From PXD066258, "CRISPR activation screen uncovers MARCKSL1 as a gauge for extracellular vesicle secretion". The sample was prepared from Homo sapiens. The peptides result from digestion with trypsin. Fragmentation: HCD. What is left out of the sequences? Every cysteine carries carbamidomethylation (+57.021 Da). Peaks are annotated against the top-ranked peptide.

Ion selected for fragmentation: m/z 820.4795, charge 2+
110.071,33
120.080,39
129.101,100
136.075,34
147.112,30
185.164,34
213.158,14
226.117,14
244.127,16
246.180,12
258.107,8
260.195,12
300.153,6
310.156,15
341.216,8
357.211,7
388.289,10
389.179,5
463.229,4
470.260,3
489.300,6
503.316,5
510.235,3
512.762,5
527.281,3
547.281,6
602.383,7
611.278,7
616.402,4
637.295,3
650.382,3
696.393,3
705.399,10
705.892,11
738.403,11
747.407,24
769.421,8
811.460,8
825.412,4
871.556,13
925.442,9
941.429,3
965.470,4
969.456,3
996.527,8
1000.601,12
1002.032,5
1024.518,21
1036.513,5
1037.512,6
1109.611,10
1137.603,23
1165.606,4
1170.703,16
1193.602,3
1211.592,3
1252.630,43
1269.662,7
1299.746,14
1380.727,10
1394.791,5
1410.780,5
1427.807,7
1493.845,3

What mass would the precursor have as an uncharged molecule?
1638.944 Da, found by subtracting 1.00728 from the m/z and multiplying the difference by 2.

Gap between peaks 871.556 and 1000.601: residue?
The match is glutamate (E): gap 129.045, residue mass 129.043.

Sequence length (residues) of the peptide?
The peptide has 15 residues.

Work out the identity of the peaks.
y1+ +K 147.112, y2+ +V 246.180, y4+ +KD 489.300, y5+ +L 602.383, y8+ +GLV 871.556, y9+ +E 1000.601, y11+ +GL 1170.703, y12+ +E 1299.746, y12++ 650.382, y13+ +Q 1427.807, b2+ +VI 213.158, b3+ +Q 341.216, b4+ +E 470.260, b5+ +G 527.281, b13+ 1394.791, b14+ +V 1493.845, y1-H2O+ 129.101, y13-NH3+ 1410.780, y13-H2O++ 705.399, y13-NH3++ 705.892, a2+ 185.164, internal-EGL 300.153, internal-LKD 357.211

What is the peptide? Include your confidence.
VIQEGLEGLVLKDVK 99%

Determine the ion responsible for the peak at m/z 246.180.
The annotation at m/z 246.180 is y2+, which stands for the last 2 residues (VK), charge 1+.

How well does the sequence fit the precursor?
The calculated m/z comes out at 820.4851, for an error of -6.8 ppm.

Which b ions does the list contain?
b2, b3, b4, b5, b13 and b14.